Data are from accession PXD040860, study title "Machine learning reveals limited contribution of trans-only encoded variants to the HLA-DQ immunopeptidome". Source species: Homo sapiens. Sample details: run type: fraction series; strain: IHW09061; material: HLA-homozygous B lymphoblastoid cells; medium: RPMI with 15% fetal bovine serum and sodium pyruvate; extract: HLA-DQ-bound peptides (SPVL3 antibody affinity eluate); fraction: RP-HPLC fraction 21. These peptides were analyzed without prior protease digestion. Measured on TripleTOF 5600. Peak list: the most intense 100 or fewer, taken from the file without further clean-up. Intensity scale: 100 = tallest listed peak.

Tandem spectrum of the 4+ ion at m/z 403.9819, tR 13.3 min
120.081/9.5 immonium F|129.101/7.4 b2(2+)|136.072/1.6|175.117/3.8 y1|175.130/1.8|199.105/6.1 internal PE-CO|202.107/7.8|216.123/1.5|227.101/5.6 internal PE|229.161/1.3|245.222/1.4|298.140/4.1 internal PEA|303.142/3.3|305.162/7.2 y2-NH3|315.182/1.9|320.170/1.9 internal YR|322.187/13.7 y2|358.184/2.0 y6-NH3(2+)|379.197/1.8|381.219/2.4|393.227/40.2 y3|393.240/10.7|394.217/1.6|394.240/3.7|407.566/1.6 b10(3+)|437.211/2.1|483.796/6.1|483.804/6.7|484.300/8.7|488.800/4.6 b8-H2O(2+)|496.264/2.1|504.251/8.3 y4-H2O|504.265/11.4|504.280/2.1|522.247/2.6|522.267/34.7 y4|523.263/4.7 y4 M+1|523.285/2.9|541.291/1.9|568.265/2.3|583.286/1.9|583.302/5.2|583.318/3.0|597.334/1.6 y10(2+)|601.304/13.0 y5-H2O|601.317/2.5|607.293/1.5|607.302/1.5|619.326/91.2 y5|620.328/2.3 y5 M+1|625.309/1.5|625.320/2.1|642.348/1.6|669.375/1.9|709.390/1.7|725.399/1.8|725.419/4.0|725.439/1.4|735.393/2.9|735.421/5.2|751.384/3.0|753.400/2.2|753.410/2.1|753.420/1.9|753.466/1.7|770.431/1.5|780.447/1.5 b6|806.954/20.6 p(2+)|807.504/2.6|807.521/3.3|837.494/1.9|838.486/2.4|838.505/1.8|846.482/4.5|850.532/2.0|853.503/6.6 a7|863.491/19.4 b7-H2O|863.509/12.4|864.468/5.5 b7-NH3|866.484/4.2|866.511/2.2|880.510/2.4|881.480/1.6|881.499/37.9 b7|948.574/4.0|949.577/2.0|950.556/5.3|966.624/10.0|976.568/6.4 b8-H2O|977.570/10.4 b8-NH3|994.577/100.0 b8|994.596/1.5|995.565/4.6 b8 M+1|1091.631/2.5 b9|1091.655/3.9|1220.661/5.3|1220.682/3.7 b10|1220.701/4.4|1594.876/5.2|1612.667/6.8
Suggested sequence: KKYRGFTIPEAFR
Assignment confidence: confident, 99%
Modifications: none
Molecular formula: C76H117N21O18
Cleavages seen: 9 of 12
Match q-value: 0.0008
From protein: Chloride intracellular channel protein 1 (CLIC1, O00299)
Species: Homo sapiens
Neutral mass: 1611.898 Da
Residues whose order the peaks leave open: R4-F6